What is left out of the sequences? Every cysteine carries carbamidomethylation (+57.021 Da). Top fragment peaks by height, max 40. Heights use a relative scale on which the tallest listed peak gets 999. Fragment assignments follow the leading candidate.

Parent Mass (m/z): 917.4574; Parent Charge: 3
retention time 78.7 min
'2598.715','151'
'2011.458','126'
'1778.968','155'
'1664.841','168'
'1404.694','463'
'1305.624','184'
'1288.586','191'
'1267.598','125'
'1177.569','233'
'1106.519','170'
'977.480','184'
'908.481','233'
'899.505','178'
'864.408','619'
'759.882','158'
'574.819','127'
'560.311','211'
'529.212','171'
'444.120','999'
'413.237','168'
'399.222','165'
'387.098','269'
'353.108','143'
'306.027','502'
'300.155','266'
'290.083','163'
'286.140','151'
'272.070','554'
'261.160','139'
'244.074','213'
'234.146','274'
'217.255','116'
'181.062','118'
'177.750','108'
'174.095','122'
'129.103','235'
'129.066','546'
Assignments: 234.146 -> y2+, 864.408 -> y8+, 977.480 -> y9+, 1106.519 -> y10+, 1177.569 -> y11+, 1305.624 -> y12+, 1404.694 -> y13+, 1664.841 -> y15+, 290.083 -> b2+, 129.103 -> y1-H2O+, 1288.586 -> y12-NH3+, 272.070 -> b2-H2O+, 387.098 -> b3-H2O+, 444.120 -> b4-H2O+, 261.160 -> internal-IF, 286.140 -> internal-DGL, 300.155 -> internal-DAL, 399.222 -> internal-LVDA, 413.237 -> internal-DALI
Putative peptide: ECDGLVDALIFIVQAEIGQKDSDSK
Reliability: highly likely, 90%
Close rivals: -
Modified residues: only the fixed ones; Calculated monoisotopic mass: 2749.3480 Da; Error: +0.9 ppm; Matched intensity: 61%; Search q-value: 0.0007; Protein match: Catenin delta-1 (CTNND1, O60716); Position in protein: 550-574

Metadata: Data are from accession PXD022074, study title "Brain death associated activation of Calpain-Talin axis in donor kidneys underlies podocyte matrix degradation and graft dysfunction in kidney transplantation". Organism: Homo sapiens. Sample conditions: run type: fraction series; material: kidney cortex biopsy, pooled; fraction: gel slice 07. Cleaved with trypsin. Mass spectrometer: Q Exactive HF.